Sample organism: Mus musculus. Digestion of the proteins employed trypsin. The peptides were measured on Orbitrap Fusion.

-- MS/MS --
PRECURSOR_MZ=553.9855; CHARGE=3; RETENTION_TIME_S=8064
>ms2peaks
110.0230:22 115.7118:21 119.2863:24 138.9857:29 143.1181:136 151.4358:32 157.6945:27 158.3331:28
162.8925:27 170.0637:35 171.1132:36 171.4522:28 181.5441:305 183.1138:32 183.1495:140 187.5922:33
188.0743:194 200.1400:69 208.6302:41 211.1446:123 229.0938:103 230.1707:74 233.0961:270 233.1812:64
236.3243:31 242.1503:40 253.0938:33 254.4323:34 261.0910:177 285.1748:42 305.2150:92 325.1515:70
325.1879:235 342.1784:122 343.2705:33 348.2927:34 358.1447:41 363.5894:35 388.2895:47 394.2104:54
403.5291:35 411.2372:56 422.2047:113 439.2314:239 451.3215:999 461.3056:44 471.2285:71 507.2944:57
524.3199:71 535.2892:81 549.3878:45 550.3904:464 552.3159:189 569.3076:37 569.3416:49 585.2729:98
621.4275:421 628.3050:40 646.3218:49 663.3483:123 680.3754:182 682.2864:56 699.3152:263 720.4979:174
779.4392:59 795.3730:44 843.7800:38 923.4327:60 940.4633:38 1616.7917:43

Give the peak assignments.
internal VA-CO (143.12); internal VA (171.11); internal PL-CO (183.15); internal PL (211.14); internal NN (229.09); a2 (233.10); internal LQ (242.15); b2 (261.09); tag ion (305.22); internal PLN (325.19); internal LNN (342.18); b3 (358.14); internal PLNN (439.23); y1 (451.32); b4 (471.23); y2 (550.39); internal PLNNL (552.32); b5 (585.27); y3 (621.43); internal PLNNLQ (680.38); b6-NH3 (682.29); b6 (699.32); y4 (720.50); b7-NH3 (795.37); b8-NH3 (923.43); b8 (940.46)

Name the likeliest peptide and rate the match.
  MEPLNNLQVAVK[TMTpro]	near certain